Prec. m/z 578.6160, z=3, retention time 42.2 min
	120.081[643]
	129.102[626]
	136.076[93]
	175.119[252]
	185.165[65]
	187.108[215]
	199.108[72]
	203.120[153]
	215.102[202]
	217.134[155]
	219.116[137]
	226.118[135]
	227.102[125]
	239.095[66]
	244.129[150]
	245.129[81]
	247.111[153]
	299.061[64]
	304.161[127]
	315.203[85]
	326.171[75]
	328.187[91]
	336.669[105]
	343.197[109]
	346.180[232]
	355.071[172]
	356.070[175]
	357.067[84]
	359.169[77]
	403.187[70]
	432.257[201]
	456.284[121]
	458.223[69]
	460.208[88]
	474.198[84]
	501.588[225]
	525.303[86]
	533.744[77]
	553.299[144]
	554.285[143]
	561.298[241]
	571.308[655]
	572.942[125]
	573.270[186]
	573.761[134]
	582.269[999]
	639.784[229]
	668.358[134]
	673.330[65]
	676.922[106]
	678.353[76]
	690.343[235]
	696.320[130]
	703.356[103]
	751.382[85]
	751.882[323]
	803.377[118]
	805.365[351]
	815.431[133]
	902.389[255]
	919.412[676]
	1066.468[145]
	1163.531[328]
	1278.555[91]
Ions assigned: [(175.119, "y1 +R"), (304.161, "y2 +E"), (432.257, "y3 +K"), (561.298, "y4 +E"), (690.343, "y5 +E"), (805.365, "y6 +D"), (403.187, "y6++"), (919.412, "y7 +N"), (460.208, "y7++"), (1066.468, "y8 +F"), (533.744, "y8++"), (1163.531, "y9 +P"), (582.269, "y9++"), (1278.555, "y10 +D"), (639.784, "y10++"), (696.320, "y11++ +L"), (803.377, "y13++ +DV"), (244.129, "b2 +KD"), (343.197, "b3 +V"), (456.284, "b4 +L"), (571.308, "b5 +D"), (668.358, "b6 +P"), (815.431, "b7 +F"), (336.669, "y5-H2O++"), (902.389, "y7-NH3"), (573.270, "y9-H2O++"), (573.761, "y9-NH3++"), (226.118, "b2-H2O"), (227.102, "b2-NH3"), (326.171, "b3-NH3"), (553.299, "b5-H2O"), (554.285, "b5-NH3"), (315.203, "a3"), (572.942, "p-NH3+++"), (187.108, "internal DV-CO"), (215.102, "internal DV"), (217.134, "internal PF-CO"), (245.129, "internal PF"), (328.187, "internal DVL"), (359.169, "internal PFN"), (474.198, "internal DPFN"), (120.081, "imm(F)")]
Leading candidate: KDVLDPFNDEEKER
Confidence: firm, 99%
Could also be: nothing close
Calculated monoisotopic mass: 1732.8268 Da | Bonds covered: 13 of 13 | From protein: Ubinuclein-1 (Ubn1, Q4G0F8) | Neutral mass: 1732.826 Da | Residues whose order the peaks leave open: none

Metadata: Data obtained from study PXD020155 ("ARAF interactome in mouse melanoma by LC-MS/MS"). Sampled organism(s): Mus musculus. Sample details: strain: NRAS-mutated mouse melanoma cells; material: cultured melanoma cells; medium: HAM F-12 with 10% fetal bovine serum; extract: anti-ARAF immunoprecipitation, on-bead tryptic digest. The peptides come from proteins digested with trypsin. The peptide ions were fragmented by HCD; the mass spectrometer was Q Exactive HF-X.